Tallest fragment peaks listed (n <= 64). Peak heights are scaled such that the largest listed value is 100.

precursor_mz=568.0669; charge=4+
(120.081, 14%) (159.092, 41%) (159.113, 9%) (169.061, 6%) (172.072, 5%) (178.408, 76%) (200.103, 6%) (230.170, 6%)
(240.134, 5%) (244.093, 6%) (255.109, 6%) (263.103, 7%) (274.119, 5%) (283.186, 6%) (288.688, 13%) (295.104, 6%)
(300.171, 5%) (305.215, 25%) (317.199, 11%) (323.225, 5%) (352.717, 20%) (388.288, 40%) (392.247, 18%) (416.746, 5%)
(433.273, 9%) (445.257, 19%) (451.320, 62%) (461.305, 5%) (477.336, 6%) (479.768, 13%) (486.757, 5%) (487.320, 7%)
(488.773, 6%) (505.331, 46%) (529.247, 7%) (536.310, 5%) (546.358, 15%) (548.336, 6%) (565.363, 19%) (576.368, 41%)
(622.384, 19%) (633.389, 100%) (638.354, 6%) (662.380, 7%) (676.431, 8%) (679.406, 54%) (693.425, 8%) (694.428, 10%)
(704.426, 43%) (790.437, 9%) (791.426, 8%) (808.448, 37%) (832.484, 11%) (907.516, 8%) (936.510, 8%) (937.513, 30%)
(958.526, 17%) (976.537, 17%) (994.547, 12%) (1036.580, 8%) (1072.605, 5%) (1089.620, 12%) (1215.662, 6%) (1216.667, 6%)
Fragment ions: 451.320 [y1]; 565.363 [y2]; 283.186 [y2++]; 622.384 [y3]; 679.406 [y4]; 808.448 [y5]; 907.516 [y6]; 994.547 [y7]; 392.247 [b1]; 505.331 [b2]; 576.368 [b3]; 633.389 [b4]; 704.426 [b5]; 832.484 [b6]; 976.537 [b8]; 1089.620 [b9]; 548.336 [y2-NH3]; 662.380 [y4-NH3]; 790.437 [y5-H2O]; 791.426 [y5-NH3]; 445.257 [y6-H2O++]; 488.773 [y7-H2O++]; 638.354 [y9-H2O++]; 487.320 [b2-H2O]; 958.526 [b8-H2O]; 1072.605 [b9-NH3]; 477.336 [a2]; 676.431 [a5]; 172.072 [internal-GN]; 200.103 [internal-AQ]; 244.093 [internal-EGG]; 274.119 [internal-WS]; 300.171 [internal-LW]; 159.092 [imm. W]; 305.215 [cleaved tag]
Likeliest peptide: [+304.2071]-SLAGAQGSLWSVEGGNK[+304.2071] 99%
Mods: a TMTpro tag on the N-terminus and a TMTpro tag on K17 | Theoretical neutral mass: 2268.2359 Da | Mass error: +1.1 ppm | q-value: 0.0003 | Protein: Prenylcysteine oxidase 1-like (PCYOX1L, Q8NBM8) | Residues: 231-247 | Organism: Homo sapiens | Precursor neutral mass: 2268.238 Da | Peptide ends: one end was not made by the enzyme

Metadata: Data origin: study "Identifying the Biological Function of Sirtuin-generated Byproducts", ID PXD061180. This sample is of Homo sapiens origin. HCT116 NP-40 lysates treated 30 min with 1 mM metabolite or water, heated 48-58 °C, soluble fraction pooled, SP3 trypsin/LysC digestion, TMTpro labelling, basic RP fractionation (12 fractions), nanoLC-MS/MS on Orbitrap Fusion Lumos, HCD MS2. Sample conditions: strain: HCT116; material: cell lysate; extract: soluble fraction after 48-58 °C heat gradient; multiplexed treatments: water control, O-acetyl-ADP-ribose, ADP-ribose, nicotinamide, NAD, AMP (1 mM each). Digestion: trypsin. Instrument: Orbitrap Fusion Lumos, HCD.